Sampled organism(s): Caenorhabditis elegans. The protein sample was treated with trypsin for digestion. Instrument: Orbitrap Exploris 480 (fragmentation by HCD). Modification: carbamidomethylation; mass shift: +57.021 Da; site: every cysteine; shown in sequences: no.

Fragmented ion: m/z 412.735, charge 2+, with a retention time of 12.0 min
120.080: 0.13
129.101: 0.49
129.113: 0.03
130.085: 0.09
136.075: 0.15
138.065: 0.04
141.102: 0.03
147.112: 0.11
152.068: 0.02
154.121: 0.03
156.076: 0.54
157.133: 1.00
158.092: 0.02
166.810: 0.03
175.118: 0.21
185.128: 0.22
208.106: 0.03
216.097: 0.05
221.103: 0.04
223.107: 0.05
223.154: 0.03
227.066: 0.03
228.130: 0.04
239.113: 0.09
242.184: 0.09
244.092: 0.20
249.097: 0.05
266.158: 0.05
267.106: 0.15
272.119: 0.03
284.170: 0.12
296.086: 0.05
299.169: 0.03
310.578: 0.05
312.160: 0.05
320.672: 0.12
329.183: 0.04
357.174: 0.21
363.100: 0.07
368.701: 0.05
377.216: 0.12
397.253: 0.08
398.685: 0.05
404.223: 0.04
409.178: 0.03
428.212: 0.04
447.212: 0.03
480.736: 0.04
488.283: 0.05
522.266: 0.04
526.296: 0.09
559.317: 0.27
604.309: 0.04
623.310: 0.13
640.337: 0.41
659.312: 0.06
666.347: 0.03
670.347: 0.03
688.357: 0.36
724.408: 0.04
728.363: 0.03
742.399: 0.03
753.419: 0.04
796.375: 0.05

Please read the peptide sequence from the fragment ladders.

Neutral precursor mass: 823.455 Da, from m/z 412.735 at charge 2+.

For the y series, read from the C-terminus and start from water plus a proton (19.018):
y1 156.076: +137.058 = H
y2 284.170: +128.094 = K
y3 397.253: +113.083 = L/I
y4 526.296: +129.043 = E
y5 640.337: +114.041 = N
y6 753.419: +113.082 = L/I
Final y -> MH+: 71.04 = A

In the b series, reading runs from the N-terminus and begins at a proton (1.007):
b2 185.128: +184.121 = a gap that could be A + L/I
b3 299.169: +114.041 = N
b4 428.212: +129.043 = E
Subtracting water and the last b ion from MH+: 378.24 = residues left unassigned

The peptide assignment is ALNELKH, for which the calculated mass is 823.455 Da. The mass differences alone cannot distinguish L from I.

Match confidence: 99%
Peak labels: y1+ +H = 156.08 | y2+ +K = 284.17 | y3+ +L = 397.25 | y4+ +E = 526.30 | y5+ +N = 640.34 | y5++ = 320.67 | y6+ +L = 753.42 | y6++ = 377.22 | b2+ +AL = 185.13 | b3+ +N = 299.17 | b4+ +E = 428.21 | y1-H2O+ = 138.07 | y2-H2O+ = 266.16 | y5-NH3+ = 623.31 | y5-NH3++ = 312.16 | y6-NH3++ = 368.70 | a2+ = 157.13 | precursor-NH3++ = 404.22 | int. NE-CO = 216.10 | int. LK = 242.18 | int. NE = 244.09 | int. LNE = 357.17